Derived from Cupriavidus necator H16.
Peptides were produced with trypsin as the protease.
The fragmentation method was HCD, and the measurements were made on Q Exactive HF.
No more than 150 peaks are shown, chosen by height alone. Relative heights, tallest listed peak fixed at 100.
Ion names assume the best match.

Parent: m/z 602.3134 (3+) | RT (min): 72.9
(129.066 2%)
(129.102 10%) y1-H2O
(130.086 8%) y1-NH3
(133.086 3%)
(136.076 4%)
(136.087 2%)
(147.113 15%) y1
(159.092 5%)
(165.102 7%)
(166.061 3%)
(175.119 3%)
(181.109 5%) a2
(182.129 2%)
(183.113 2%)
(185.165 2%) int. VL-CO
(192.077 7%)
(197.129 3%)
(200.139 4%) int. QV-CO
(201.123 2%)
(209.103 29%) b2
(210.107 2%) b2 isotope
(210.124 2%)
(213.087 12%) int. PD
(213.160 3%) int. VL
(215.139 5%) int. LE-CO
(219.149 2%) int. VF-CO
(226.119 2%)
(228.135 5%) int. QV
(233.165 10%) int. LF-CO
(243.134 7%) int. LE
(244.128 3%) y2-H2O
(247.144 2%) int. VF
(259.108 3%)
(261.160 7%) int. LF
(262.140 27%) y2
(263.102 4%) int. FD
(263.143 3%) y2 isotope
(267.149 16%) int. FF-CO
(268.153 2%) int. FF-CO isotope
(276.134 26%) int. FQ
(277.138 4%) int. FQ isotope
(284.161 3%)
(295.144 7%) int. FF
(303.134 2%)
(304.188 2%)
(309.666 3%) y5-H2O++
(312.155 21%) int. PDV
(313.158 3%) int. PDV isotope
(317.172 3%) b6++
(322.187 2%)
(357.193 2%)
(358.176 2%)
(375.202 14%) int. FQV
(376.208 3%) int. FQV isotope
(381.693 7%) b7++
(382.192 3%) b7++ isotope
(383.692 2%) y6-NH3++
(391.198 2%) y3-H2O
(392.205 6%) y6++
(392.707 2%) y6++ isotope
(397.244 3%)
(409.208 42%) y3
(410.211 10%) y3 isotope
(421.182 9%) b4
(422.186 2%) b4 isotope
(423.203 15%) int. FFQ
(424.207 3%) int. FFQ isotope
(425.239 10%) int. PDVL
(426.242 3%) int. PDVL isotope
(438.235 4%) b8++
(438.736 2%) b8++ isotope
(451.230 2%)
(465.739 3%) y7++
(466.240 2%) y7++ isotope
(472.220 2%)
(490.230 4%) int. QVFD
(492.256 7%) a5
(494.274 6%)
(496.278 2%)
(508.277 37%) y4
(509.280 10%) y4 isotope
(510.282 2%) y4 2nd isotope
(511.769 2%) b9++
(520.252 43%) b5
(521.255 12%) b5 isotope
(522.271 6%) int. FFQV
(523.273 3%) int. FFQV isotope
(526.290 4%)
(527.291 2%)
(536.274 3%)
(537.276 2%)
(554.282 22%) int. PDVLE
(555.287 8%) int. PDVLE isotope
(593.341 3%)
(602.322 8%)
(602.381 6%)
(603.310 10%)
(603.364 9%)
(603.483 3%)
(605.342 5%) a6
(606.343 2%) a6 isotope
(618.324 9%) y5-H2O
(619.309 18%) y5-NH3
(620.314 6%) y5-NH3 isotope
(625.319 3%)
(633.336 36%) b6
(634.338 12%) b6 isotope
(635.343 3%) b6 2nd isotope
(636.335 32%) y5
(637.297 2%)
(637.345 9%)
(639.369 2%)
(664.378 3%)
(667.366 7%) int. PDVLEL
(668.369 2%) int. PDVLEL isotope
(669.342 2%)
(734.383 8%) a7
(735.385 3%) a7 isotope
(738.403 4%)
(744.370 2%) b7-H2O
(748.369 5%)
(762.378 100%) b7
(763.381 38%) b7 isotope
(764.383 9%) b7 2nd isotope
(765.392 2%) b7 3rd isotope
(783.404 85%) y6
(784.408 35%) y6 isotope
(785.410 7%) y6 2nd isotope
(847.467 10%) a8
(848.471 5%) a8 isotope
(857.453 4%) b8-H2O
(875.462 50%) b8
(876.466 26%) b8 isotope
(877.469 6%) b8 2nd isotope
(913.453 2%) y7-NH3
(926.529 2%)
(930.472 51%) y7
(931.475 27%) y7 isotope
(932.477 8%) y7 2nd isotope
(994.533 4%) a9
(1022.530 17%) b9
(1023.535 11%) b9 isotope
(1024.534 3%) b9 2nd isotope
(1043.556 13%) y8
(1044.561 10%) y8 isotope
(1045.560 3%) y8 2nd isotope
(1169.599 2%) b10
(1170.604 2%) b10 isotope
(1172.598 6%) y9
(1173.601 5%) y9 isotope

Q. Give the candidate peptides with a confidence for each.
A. {"AHPDVLELFFQVFDK": 0.99}

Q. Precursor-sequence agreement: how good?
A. Compared with the calculated m/z (602.3138), the error amounts to -0.7 ppm.